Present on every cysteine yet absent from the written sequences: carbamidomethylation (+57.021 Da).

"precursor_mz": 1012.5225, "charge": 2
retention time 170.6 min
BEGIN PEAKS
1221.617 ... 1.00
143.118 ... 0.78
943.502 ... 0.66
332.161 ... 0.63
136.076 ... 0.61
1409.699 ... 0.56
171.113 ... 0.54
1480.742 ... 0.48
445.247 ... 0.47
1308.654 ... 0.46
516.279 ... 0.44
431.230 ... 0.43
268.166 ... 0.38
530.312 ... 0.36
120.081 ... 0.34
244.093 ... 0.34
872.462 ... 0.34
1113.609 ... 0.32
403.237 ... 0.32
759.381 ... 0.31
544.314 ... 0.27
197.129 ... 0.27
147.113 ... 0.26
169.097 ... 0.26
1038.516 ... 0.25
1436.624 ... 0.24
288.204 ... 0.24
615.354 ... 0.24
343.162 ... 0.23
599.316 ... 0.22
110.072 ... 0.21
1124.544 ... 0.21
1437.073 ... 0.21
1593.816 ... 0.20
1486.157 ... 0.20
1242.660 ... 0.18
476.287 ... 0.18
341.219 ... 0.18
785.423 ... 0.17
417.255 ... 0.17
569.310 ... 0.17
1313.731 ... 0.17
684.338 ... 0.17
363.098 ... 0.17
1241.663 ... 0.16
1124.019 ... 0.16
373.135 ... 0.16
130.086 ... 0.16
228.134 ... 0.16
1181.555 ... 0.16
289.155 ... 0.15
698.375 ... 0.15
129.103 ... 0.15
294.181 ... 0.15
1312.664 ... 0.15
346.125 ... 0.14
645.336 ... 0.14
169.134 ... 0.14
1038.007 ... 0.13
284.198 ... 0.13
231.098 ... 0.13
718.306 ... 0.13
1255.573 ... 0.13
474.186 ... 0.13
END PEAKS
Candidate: VPAYLATSPIPTEDQFFK (99%)
PTMs: none; Chemical formula: C96H142N20O28; Matched intensity: 51%; Protein match: phosphatidate phosphatase (LPIN2, A0A8V0XAG3); Residues: 131-148; Order not fixed by the main ion series: V1-P2, P9-E13, Q15-F16
Identified fragments: 120.08: Imm-F, 129.10: y1-H2O, 130.09: y1-NH3, 136.08: Imm-Y, 147.11: y1, 169.13: a2, 197.13: b2, 268.17: b3, 294.18: y2, 332.16: internal PAY, 346.13: internal TED, 373.14: internal EDQ, 403.24: a4, 431.23: b4, 445.25: internal PAYL, 474.19: internal TEDQ, 516.28: internal PAYLA, 544.31: b5, 569.31: y4, 615.35: b6, 684.34: y5, 718.31: internal PTEDQF, 785.42: b8-H2O, 1221.62: y10, 1308.65: y11, 1409.70: y12, 1480.74: y13, 1593.82: y14

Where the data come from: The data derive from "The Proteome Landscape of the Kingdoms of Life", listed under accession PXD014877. Experimental condition: organism: Gallus gallus; fraction: high-pH fraction 7. Protease used: trypsin. Measured on Q Exactive (HCD).